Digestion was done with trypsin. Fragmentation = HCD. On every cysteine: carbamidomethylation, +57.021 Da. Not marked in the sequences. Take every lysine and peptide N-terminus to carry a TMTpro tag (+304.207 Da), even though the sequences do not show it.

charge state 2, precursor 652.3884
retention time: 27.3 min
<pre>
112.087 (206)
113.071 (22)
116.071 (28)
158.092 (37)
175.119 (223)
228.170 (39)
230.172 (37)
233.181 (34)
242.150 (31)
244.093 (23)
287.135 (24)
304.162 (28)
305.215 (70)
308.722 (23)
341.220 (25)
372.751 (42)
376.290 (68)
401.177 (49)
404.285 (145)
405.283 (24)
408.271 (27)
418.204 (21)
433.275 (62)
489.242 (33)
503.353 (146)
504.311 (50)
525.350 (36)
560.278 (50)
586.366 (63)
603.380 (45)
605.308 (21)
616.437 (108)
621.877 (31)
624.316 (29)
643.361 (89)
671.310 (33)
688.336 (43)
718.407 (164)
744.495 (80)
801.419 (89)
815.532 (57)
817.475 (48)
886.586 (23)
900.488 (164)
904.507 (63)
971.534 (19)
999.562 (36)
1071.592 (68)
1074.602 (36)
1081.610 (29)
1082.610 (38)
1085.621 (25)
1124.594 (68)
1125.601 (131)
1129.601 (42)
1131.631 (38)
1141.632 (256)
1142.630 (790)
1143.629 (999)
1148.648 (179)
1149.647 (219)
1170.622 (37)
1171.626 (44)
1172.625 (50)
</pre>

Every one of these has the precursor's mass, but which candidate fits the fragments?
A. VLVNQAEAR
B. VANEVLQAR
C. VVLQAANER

The peptide is VVLQAANER (C).

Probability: 0.99
Marked peaks: 175.119 y1, 304.162 y2, 418.204 y3, 489.242 y4, 560.278 y5, 688.336 y6, 801.419 y7, 900.488 y8, 404.285 b1, 503.353 b2, 616.437 b3, 744.495 b4, 815.532 b5, 158.092 y1-NH3, 287.135 y2-NH3, 401.177 y3-NH3, 671.310 y6-NH3, 376.290 a1, 341.220 internal VLQ, 112.087 imm R-NH3, 305.215 intact tag